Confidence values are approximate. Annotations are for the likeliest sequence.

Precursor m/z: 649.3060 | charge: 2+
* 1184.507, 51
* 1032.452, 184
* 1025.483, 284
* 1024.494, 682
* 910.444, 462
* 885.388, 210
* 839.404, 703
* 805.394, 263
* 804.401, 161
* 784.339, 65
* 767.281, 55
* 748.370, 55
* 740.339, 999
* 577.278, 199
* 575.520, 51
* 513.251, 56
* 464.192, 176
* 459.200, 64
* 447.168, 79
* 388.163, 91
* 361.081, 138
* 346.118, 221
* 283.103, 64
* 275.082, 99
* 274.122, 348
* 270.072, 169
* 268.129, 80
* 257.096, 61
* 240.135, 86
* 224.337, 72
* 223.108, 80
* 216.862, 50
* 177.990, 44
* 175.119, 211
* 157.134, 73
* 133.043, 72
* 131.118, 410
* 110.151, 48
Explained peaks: 175.12 y1 +R, 464.19 y3 +C(cam)E, 577.28 y4 +I, 740.34 y5 +Y, 839.40 y6 +V, 910.44 y7 +A, 1024.49 y8 +N, 1184.51 y9 +C(cam), 274.12 b2 +LC(cam), 388.16 b3 +N, 459.20 b4 +A, 447.17 y3-NH3, 275.08 int(C(cam)N), 346.12 int(C(cam)NA), 133.04 Imm-C(cam)
Suggested sequence: LC(cam)NAVYIC(cam)ER 0.99
PTMs: carbamidomethylation on C2 and carbamidomethylation on C8 | Monoisotopic mass: 1296.5955 Da | Matched intensity: 62% | Observed mass: 1296.597 Da | Order not fixed by the main ion series: C8-E9

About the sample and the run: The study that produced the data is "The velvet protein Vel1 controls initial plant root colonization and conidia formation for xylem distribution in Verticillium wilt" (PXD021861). The sample is from Verticillium dahliae JR2. The sample: strain: JR2; material: mycelium; medium: potato dextrose medium; time: 72 h growth; extract: GFP-Trap affinity pull-down. Proteolysis was carried out with trypsin. Acquired on Q Exactive HF. These are deconvoluted peaks, so an ion of higher charge, the precursor included, can appear at its 1+ m/z.